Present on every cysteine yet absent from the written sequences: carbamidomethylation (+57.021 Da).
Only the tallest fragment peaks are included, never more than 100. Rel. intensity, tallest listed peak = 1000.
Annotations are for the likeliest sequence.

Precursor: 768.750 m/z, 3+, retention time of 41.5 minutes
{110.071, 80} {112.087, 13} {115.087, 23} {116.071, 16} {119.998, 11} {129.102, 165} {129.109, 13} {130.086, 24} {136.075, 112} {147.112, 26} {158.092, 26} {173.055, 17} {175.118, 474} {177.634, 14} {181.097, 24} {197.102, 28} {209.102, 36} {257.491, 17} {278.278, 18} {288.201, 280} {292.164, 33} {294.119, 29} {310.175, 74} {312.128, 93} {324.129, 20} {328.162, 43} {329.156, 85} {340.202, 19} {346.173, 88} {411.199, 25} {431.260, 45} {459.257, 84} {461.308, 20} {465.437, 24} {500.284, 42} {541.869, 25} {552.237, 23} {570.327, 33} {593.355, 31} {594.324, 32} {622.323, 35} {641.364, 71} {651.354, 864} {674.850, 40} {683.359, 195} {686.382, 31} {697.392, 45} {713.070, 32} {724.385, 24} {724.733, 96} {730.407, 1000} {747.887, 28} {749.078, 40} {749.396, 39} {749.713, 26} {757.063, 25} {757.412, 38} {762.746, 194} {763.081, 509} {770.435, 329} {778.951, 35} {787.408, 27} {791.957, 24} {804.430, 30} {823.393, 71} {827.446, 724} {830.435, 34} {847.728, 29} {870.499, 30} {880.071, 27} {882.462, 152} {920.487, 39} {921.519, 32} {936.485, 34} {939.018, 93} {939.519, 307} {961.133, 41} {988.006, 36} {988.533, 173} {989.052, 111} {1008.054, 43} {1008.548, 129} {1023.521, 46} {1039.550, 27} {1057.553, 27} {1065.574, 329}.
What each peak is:
- y1 +R, 175.118
- y4 +QYK, 594.324
- y5 +G, 651.354
- y7 +GD, 823.393
- y8 +I, 936.485
- y9 +S, 1023.521
- y12(2+) +VSR, 683.359
- y13(2+) +E, 747.887
- y14(2+) +L, 804.430
- y16(2+) +GV, 882.462
- y17(2+) +L, 939.018
- y18(2+) +V, 988.533
- y20(3+) +GR, 730.407
- b2 +DG, 173.055
- b3 +R, 329.156
- b7, 697.392
- b9 +LE, 939.519
- b12(2+) +VSR, 641.364
- b16(2+), 827.446
- b20(2+), 1065.574
- y1-NH3, 158.092
- y12-NH3(2+), 674.850
- b3-NH3, 312.128
- b4-NH3, 411.199
- b7-H2O(2+), 340.202
- b9-H2O, 921.519
- p-H2O(3+), 762.746
- p-NH3(3+), 763.081
- internal-YK, 292.164
- R-NH3 immonium, 112.087
- Y immonium, 136.075
First choice: DGRVLGVLEVSRSIGDGQYKR
Confidence in the match: very high, 99%
Monoisotopic mass: 2303.2346 Da; Intensity explained: 68%; Backbone bonds with an ion: 14 of 20; Taxon: Homo sapiens; Neutral mass: 2303.228 Da; Order taken from the database: G6-V7, V10-R12, G15-D16, Q18-K20

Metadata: Material from Homo sapiens was analysed. Digestion: trypsin. These are HCD spectra.